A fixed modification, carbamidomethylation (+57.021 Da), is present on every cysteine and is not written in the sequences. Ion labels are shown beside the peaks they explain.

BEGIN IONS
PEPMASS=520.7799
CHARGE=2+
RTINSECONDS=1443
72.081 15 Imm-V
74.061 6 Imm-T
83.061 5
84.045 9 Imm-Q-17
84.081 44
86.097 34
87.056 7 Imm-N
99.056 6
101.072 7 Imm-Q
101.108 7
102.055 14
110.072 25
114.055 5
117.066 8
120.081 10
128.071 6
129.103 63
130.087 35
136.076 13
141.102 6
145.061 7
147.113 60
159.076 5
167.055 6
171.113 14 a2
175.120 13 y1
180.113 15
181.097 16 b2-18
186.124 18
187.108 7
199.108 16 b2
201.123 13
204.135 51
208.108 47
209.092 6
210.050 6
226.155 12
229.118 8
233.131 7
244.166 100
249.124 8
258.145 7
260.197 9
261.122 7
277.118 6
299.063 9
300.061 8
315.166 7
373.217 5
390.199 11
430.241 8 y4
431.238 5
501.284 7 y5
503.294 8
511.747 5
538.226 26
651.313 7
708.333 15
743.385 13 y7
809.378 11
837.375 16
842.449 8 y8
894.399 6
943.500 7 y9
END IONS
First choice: PTVNQAPTGR (prob. 90%)
PTMs: none; Monoisotopic mass: 1039.5411 Da; Precursor error: +4.0 ppm; Cleavages seen: 6 of 9; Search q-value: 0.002; Protein: RNA polymerase I-specific transcription initiation factor tif-1A (tif-1A, P48322); Protein positions: 32-41; Protein's organism: Caenorhabditis elegans; Observed mass: 1039.545 Da; Order taken from the database: N4-Q5, P7-G9

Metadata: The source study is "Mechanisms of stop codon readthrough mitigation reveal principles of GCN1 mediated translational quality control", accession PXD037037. Species in the dataset: Caenorhabditis elegans and Homo sapiens. Digestion was done with trypsin. Peptides were fragmented with HCD and the spectra were recorded on Q Exactive HF.